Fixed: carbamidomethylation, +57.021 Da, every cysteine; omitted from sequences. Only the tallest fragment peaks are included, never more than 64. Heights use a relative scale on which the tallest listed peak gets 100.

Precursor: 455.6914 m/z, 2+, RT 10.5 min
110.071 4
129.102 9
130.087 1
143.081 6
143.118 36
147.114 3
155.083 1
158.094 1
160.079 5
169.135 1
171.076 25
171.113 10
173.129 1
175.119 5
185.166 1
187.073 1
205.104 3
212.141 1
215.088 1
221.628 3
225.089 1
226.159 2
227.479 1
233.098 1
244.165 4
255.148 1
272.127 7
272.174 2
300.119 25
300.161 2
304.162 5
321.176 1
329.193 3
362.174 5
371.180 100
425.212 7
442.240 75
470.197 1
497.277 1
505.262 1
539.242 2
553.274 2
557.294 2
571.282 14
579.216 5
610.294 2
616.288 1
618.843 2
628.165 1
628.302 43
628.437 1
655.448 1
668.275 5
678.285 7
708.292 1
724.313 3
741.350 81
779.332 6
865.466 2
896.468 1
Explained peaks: {"175.119": "y1", "304.162": "y2", "579.216": "y4", "678.285": "y5", "779.332": "y6", "233.098": "b2", "158.094": "y1-NH3", "215.088": "b2-H2O", "205.104": "a2"}
What it could be:
- MTVCDER, probable, 90%
Error: -0.2 ppm | Backbone bonds with an ion: 5 of 6 | Protein: Tumor-associated calcium signal transducer 2 (TACSTD2, F1MSN2) | Neutral mass: 909.368 Da

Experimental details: In terms of species, the sample is from Bos taurus. The study follows how the rumen epithelium of dairy calves changes in protein make-up from birth to after weaning. Male Holstein calves were sampled at day 0, 30, 60 and 90 of age, five per age. Their rumen epithelium was profiled by label-free shotgun proteomics. Sample details: strain: Holstein; material: rumen epithelium. Digestion enzyme: trypsin. Acquired on Q Exactive HF with HCD.